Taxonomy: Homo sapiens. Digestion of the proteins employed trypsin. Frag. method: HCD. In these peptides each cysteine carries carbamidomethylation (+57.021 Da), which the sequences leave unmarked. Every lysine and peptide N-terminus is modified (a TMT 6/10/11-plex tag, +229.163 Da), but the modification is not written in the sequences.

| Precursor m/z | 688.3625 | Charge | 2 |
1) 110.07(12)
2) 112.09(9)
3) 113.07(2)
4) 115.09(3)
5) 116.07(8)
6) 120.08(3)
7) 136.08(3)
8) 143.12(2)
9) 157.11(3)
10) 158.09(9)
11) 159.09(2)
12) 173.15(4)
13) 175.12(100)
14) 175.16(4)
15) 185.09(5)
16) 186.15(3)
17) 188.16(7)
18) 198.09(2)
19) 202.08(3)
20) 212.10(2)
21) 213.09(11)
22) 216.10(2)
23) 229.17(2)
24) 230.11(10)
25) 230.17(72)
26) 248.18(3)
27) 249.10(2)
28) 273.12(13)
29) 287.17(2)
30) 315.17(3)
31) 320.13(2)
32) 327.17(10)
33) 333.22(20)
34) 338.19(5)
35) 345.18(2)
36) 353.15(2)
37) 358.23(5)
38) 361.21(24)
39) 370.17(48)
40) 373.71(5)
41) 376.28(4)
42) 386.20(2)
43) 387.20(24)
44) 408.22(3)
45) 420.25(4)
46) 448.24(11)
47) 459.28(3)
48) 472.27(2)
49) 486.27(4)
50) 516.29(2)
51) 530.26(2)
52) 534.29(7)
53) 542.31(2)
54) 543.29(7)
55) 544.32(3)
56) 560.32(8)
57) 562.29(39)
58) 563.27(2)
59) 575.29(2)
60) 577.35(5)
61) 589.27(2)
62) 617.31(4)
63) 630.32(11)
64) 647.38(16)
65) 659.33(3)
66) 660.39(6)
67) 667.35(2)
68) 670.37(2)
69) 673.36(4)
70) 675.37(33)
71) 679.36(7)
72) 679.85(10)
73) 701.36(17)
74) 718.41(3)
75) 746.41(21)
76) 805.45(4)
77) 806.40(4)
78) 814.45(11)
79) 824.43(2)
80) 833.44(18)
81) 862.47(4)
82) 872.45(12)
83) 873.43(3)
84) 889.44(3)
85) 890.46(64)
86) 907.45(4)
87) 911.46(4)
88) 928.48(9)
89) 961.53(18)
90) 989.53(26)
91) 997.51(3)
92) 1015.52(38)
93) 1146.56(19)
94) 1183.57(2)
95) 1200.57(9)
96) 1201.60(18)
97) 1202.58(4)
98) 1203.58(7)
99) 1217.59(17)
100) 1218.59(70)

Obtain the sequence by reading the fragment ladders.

The 2+ precursor ion, m/z 688.3625, has neutral mass 1374.710 Da.

Reading from the C-terminal end, the y series starts at water plus a proton (19.018):
y1 175.12: +156.10 = R
y3 387.20: +212.08 = maybe D + P; order not shown
y4 486.27: +99.07 = V
y5 543.29: +57.02 = G
y6 630.32: +87.03 = S
y7 701.36: +71.04 = A
y8 814.45: +113.09 = L/I
y9 928.48: +114.03 = N
y10 1015.52: +87.04 = S
From the last y ion to the intact peptide (MH+): 360.20 = M with the terminal +229.16

From a start of one proton (1.007), the b ions read from the N-terminal end:
b1 361.21: +360.20 = M with the terminal +229.16
b2 448.24: +87.03 = S
b3 562.29: +114.05 = N
b4 675.37: +113.08 = L/I
b5 746.41: +71.04 = A
b6 833.44: +87.03 = S
b7 890.46: +57.02 = G
b8 989.53: +99.07 = V
b10 1201.60: +212.07 = maybe D + P; order not shown
From the last b ion up to MH+ less water: 156.11 = R

That gives MSNLASGV<gap 212.07>R; these steps do not settle the rest. L is written for L/I.

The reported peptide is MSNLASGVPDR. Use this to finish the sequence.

212.07 Da is PD, whose residues add up to 212.080.
The whole peptide comes to 1374.713 Da, against 1374.710 measured.

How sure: almost certain, 99%
Identified fragments: 175.12 [y1], 230.17 [tag ion], 890.46 [b7], 370.17 [y3-NH3], 562.29 [b3], 1015.52 [y10], 675.37 [b4], 989.53 [b8], 361.21 [b1], 387.20 [y3], 746.41 [b5], 333.22 [a1], 1201.60 [b10], 833.44 [b6], 961.53 [a8], 701.36 [y7], 647.38 [a4], 273.12 [y2-NH3], 872.45 [b7-H2O], 213.09 [PD internal], 448.24 [b2], 814.45 [y8], 630.32 [y6], 679.85 [prec-NH3^2], 928.48 [y9], 158.09 [y1-NH3], 112.09 [imm R-NH3], 679.36 [prec-H2O^2], 534.29 [a3], 543.29 [y5], 185.09 [PD-CO internal], 420.25 [a2], 805.45 [a6], 862.47 [a7], 911.46 [y9-NH3], 486.27 [y4], 315.17 [SNL internal], 157.11 [y1-H2O], 718.41 [a5], 202.08 [SN internal], 997.51 [y10-H2O], 873.43 [b7-NH3], 386.20 [SNLA internal], 216.10 [ASG internal], 198.09 [ASG-H2O internal]